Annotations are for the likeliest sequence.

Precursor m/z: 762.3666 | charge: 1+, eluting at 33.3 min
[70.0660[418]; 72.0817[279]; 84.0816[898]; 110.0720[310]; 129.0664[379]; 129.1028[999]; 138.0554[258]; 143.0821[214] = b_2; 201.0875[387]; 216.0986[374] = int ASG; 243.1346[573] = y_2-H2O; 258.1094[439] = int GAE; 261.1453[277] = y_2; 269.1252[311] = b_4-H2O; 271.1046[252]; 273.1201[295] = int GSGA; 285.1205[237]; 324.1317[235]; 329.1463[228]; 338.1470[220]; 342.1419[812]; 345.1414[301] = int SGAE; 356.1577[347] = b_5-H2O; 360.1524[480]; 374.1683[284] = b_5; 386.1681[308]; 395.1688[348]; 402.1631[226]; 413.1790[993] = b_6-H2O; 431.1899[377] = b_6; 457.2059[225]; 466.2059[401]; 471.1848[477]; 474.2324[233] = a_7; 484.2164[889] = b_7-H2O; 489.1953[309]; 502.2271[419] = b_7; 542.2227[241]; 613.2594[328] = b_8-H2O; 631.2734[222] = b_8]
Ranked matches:
#1 AASGSGAEL (99%)
PTMs: none; Calculated mass: 761.3555 Da; Error: +5.0 ppm; Intensity explained: 44%; Cleavages seen: 5 of 8; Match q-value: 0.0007; Precursor neutral mass: 761.359 Da; Order not fixed by the main ion series: S3-S5

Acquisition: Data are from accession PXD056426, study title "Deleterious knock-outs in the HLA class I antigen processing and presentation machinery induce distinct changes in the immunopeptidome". Sample species: Homo sapiens. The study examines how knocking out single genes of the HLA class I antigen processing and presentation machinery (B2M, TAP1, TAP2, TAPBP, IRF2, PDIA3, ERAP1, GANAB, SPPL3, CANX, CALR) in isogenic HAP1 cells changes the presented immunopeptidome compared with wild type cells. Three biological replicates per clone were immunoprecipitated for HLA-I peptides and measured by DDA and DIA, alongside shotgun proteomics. There was no protease digestion in this experiment. Mass spectrometer Q Exactive HF, fragmentation HCD.